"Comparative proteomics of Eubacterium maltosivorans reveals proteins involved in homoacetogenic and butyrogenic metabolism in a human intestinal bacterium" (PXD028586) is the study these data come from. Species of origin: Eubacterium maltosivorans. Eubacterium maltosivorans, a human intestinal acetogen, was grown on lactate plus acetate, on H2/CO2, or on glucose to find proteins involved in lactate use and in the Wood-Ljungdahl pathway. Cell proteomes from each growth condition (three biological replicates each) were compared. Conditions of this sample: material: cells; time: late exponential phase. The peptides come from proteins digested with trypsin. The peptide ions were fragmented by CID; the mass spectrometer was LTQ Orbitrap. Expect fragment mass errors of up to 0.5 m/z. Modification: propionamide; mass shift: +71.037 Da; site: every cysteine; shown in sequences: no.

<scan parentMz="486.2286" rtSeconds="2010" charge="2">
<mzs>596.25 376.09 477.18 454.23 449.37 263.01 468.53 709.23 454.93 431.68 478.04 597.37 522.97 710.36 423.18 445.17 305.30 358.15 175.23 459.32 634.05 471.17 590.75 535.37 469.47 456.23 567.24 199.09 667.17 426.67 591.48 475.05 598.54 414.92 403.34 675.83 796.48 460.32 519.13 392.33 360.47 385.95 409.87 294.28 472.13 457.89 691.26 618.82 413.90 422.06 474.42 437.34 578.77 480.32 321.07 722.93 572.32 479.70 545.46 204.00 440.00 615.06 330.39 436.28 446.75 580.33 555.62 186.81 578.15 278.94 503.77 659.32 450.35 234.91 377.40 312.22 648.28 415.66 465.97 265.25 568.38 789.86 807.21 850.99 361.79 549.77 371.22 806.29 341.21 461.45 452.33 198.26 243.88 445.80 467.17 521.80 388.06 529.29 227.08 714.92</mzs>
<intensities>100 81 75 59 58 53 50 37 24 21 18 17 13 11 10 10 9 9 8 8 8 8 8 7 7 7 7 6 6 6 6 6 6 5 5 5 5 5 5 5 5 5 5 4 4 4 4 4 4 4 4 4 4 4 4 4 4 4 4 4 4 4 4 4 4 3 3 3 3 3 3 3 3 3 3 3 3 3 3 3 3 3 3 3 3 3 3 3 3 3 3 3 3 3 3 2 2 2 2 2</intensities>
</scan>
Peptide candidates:
- M[+15.9949]DLFGSTGK [very high, 99%]
Modifications: oxidation on M1
Precursor mass error: -0.3 ppm
Share of listed intensity explained: 48%
Bonds covered: 6 of 8
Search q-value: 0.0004
Taxon: Eubacterium maltosivorans
Observed mass: 970.443 Da
Fragment ions:
596.25	y6
376.09	b3
477.18	precursor-H2O^2
449.37	y5
263.01	b2
709.23	y7
597.37	y6 isotope
522.97	b4
710.36	y7 isotope
305.30	y3
358.15	b3-H2O
667.17	b6
204.00	y2
580.33	b5
450.35	y5 isotope